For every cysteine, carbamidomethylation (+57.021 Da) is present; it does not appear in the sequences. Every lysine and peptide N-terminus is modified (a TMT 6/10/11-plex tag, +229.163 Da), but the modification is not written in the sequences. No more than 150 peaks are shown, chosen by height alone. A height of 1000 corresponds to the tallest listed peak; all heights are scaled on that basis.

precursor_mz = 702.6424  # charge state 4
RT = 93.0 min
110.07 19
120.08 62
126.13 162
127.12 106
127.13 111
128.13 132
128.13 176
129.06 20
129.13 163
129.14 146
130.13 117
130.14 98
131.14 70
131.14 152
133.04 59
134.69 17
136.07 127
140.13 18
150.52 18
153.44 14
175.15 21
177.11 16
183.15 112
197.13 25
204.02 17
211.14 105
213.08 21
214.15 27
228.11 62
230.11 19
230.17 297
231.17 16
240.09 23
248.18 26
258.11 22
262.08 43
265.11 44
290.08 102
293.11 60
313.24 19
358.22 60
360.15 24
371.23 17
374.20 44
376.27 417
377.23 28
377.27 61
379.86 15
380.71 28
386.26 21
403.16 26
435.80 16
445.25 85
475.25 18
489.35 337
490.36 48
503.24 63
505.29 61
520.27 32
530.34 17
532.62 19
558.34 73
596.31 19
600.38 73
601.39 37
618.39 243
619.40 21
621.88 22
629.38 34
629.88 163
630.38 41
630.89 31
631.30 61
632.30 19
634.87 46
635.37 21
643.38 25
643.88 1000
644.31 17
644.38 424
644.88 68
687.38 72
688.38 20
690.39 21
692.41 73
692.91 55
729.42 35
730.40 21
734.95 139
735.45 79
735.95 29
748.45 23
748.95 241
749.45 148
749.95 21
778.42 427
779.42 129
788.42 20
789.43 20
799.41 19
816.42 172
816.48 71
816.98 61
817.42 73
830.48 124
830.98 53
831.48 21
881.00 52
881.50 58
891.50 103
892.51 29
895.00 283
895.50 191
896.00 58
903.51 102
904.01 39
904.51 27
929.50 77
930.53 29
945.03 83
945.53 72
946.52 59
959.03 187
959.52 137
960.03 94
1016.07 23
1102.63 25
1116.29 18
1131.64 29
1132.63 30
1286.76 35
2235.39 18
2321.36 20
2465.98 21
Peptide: QSLEELKPIYEQICEIK
Assignment confidence: 99%
Backbone bonds with an ion: 16 of 16
Taxon: Mus musculus
Neutral mass: 2806.540 Da
Residues whose order the peaks leave open: none
Peak identities: [(126.13, "reporter"), (127.12, "reporter"), (127.13, "reporter"), (128.13, "reporter"), (128.13, "reporter"), (129.13, "reporter"), (129.14, "reporter"), (130.13, "reporter"), (130.14, "reporter"), (131.14, "reporter"), (131.14, "reporter"), (133.04, "immonium C(cam)"), (136.07, "immonium Y"), (183.15, "internal-PI-28"), (211.14, "internal-PI"), (230.11, "internal-EQ-28"), (230.17, "tag ion"), (231.17, "tag ion isotope"), (240.09, "internal-EQ-18"), (258.11, "internal-EQ"), (262.08, "internal-CE-28"), (265.11, "internal-YE-28"), (290.08, "internal-CE"), (293.11, "internal-YE"), (358.22, "b1"), (374.20, "internal-PIY"), (376.27, "y1"), (377.27, "y1 isotope"), (380.71, "y4-18(2+)"), (403.16, "internal-ICE"), (445.25, "b2"), (489.35, "y2"), (490.36, "y2 isotope"), (503.24, "internal-PIYE"), (530.34, "a3"), (558.34, "b3"), (600.38, "y3-18"), (601.39, "y3-18 isotope"), (618.39, "y3"), (619.40, "y3 isotope"), (631.30, "internal-PIYEQ"), (632.30, "internal-PIYEQ isotope"), (634.87, "b7-18(2+)"), (635.37, "b7-18(2+) isotope"), (643.88, "b7(2+)"), (644.38, "b7(2+) isotope"), (644.88, "b7(2+) 2nd isotope"), (687.38, "b4"), (688.38, "b4 isotope"), (692.41, "b8(2+)"), (692.91, "b8(2+) isotope"), (729.42, "internal-EELK"), (748.95, "b9(2+)"), (749.45, "b9(2+) isotope"), (749.95, "b9(2+) 2nd isotope"), (778.42, "y4"), (779.42, "y4 isotope"), (788.42, "a5"), (816.42, "b5"), (817.42, "b5 isotope"), (830.48, "b10(2+)"), (830.98, "b10(2+) isotope"), (831.48, "b10(2+) 2nd isotope"), (891.50, "y5"), (892.51, "y5 isotope"), (895.00, "b11(2+)"), (895.50, "b11(2+) isotope"), (896.00, "b11(2+) 2nd isotope"), (929.50, "b6"), (959.03, "b12(2+)"), (959.52, "b12(2+) isotope"), (960.03, "b12(2+) 2nd isotope"), (1286.76, "b7")]

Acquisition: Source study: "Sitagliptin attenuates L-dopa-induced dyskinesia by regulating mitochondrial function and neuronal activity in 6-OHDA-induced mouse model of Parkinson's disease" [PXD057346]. The sample analysed here came from Mus musculus. Protease used: trypsin. Spectra from Orbitrap Exploris 240, fragmentation method HCD.